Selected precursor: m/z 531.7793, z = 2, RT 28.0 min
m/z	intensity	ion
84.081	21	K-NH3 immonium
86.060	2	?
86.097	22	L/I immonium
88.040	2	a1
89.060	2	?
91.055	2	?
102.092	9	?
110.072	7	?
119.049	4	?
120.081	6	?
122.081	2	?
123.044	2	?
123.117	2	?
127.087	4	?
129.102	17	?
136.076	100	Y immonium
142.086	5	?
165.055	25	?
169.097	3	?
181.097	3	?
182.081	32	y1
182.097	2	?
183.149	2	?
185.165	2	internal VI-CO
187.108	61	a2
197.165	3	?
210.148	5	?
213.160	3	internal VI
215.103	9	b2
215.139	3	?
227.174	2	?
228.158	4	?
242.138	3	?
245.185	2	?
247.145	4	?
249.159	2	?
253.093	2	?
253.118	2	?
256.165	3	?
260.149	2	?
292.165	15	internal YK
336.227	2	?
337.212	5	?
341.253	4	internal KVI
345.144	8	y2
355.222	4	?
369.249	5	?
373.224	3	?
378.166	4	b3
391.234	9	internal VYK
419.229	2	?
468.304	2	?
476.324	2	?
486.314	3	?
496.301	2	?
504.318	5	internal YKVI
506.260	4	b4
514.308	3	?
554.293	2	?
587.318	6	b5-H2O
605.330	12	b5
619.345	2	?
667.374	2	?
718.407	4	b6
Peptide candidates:
  DVYKVIYY (99%)
Formula: C53H75N9O14
Backbone bonds with an ion: 6 of 7
Source protein: High affinity immunoglobulin epsilon receptor subunit alpha (FCER1A, P12319)
Taxon: Homo sapiens

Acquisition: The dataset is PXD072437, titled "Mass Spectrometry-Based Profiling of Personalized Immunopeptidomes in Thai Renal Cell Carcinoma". Organism: Homo sapiens. Tissue pulverised and lysed; HLA class I complexes immunopurified with W6/32 antibody on Protein G; peptides eluted in 10% acetic acid; offline RP-HPLC into 11 pooled fractions; nano LC-MS/MS on Q Exactive, label-free. Experimental condition: material: kidney tumour tissue; clinical group: renal cell carcinoma; extract: HLA class I immunopeptides (W6/32 immunoprecipitation); fraction: 4. Was there a digestion step? No, the peptides were measured without protease treatment. Mass spectrometer: Q Exactive HF.